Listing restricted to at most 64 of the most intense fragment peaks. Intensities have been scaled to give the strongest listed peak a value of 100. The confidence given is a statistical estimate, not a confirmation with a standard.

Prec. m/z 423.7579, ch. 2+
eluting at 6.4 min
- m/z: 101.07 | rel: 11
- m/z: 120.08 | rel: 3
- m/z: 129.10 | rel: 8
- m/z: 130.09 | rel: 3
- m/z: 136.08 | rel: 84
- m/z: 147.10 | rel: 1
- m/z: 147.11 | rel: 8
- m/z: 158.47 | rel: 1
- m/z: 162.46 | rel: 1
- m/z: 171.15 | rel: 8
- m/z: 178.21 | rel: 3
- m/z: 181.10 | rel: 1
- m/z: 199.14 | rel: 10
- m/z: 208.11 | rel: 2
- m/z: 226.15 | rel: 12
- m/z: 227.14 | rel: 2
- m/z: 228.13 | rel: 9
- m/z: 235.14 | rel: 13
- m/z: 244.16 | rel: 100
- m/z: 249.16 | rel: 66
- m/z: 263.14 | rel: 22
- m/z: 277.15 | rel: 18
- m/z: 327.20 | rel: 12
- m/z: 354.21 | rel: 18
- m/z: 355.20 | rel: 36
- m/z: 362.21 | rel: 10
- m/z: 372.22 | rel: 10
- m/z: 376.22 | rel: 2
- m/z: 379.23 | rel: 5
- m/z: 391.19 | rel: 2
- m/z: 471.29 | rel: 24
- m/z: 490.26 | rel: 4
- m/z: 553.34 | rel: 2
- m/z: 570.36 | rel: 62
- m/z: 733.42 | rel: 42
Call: IYVVQPK, firm
Modifications: none
Elemental formula: C41H67N9O10
Mass error: +0.2 ppm
Matched intensity: 97%
Fragment annotation:
- 147.11: y1
- 244.16: y2
- 372.22: y3
- 471.29: y4
- 570.36: y5
- 733.42: y6
- 277.15: b2
- 376.22: b3
- 129.10: y1-H2O
- 130.09: y1-NH3
- 226.15: y2-H2O
- 227.14: y2-NH3
- 354.21: y3-H2O
- 355.20: y3-NH3
- 553.34: y5-NH3
- 249.16: a2
- 171.15: int. VV-CO
- 199.14: int. VV
- 228.13: int. VQ
- 235.14: int. YV-CO
- 263.14: int. YV
- 327.20: int. VVQ
- 362.21: int. YVV
- 490.26: int. YVVQ
- 101.07: imm(Q)
- 136.08: imm(Y)

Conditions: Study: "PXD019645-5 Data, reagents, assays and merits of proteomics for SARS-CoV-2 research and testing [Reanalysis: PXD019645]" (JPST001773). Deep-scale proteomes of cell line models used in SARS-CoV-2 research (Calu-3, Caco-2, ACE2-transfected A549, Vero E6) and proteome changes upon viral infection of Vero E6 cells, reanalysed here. The digest was prepared with trypsin. Acquired on Orbitrap Fusion Lumos.